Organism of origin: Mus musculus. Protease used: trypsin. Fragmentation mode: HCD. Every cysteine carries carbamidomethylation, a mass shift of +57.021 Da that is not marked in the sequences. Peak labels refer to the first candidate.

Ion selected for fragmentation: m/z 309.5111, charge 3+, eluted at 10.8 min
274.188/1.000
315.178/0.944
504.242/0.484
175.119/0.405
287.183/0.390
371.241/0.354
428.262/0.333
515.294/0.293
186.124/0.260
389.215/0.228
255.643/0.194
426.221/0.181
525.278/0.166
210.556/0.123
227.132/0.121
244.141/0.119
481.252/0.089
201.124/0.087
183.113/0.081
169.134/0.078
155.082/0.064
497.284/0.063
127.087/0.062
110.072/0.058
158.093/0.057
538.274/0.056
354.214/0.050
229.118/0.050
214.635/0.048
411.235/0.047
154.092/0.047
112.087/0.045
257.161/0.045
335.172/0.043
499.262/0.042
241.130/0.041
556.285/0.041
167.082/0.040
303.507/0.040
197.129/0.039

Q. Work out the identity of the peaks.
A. imm R-NH3 112.087 | GP-CO internal 127.087 | GP internal 155.082 | b3^2 158.093 | PV-CO internal 169.134 | y1 175.119 | y3^2 186.124 | PV internal 197.129 | y4^2 214.635 | b5-H2O^2 241.130 | b2 244.141 | y2-NH3 257.161 | y2 274.188 | a3 287.183 | prec-H2O^3 303.507 | b3 315.178 | y3-NH3 354.214 | y3 371.241 | y4-NH3 411.235 | y4 428.262 | b5-H2O 481.252 | y5-H2O 497.284 | b5 499.262 | y5 515.294 | b6-H2O 538.274 | b6 556.285

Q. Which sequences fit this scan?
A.
  RSAPSGPVR [99%]